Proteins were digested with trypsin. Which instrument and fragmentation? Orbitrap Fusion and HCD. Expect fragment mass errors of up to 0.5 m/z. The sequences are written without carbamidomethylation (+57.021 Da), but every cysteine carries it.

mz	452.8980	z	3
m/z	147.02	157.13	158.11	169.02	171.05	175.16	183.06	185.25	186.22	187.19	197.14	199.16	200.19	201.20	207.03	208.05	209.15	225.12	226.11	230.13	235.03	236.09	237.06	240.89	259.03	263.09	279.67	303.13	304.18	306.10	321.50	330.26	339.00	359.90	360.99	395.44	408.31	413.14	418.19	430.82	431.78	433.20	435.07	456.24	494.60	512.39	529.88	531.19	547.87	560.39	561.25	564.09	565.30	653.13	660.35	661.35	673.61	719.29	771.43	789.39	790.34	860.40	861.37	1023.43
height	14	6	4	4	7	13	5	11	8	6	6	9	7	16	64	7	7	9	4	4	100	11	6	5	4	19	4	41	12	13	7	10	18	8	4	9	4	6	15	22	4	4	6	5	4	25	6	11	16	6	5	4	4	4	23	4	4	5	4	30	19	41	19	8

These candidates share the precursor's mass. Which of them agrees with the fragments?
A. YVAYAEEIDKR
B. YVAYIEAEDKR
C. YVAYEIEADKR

A, which is YVAYAEEIDKR. Matched b and y ions: 15 for A, 10 for B and 10 for C.

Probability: 0.99
Explained peaks: 157.13 = y_1-H2O, 175.16 = y_1, 235.03 = a_2, 263.09 = b_2, 303.13 = y_2, 306.10 = a_3, 395.44 = y_6^2, 418.19 = y_3, 430.82 = y_7^2, 512.39 = y_8^2, 531.19 = y_4, 547.87 = y_9^2, 660.35 = y_5, 661.35 = y_5 iso1, 789.39 = y_6, 790.34 = y_6 iso1, 860.40 = y_7, 861.37 = y_7 iso1, 1023.43 = y_8